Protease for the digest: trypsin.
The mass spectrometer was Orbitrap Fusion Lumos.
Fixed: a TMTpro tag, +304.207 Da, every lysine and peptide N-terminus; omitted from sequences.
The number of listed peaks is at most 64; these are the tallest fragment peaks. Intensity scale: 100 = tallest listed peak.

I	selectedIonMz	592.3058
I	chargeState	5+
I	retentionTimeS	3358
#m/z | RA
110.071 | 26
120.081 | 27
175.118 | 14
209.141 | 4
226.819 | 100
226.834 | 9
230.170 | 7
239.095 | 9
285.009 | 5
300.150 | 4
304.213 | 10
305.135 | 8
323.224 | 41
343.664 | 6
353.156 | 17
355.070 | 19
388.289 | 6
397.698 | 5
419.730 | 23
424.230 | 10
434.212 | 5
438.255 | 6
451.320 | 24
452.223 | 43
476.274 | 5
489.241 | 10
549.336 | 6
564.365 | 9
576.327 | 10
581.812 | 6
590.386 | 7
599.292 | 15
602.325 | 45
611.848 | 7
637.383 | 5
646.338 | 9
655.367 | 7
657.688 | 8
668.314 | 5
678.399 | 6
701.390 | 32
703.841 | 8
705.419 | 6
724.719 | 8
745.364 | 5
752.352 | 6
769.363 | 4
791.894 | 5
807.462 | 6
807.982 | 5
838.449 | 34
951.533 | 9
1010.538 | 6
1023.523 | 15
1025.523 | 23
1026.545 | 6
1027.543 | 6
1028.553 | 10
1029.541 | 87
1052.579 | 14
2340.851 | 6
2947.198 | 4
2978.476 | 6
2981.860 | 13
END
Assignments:
175.118: y1
489.241: y4
602.325: y5
701.390: y6
838.449: y7
419.730: y7²⁺
951.533: y8
476.274: y8²⁺
1052.579: y9
576.327: y10²⁺
611.848: y11²⁺
655.367: y12²⁺
599.292: y16³⁺
581.812: b8²⁺
646.338: b9²⁺
703.841: b10²⁺
752.352: b11-NH3²⁺
110.071: immonium H
120.081: immonium F
Proposed peptides: {"HSQVFSTAEDNQSAVTIHVLQGER": 0.99}
Mods: only the fixed ones
Chemical formula: C120[13C]7H202N36[15N]2O43
Monoisotopic mass: 2956.4964 Da
Matched intensity: 34%
Backbone bonds with an ion: 13 of 23
Measured neutral mass: 2956.493 Da
Residues the ladder does not order: H1-A8, N11-Q12, Q21-E23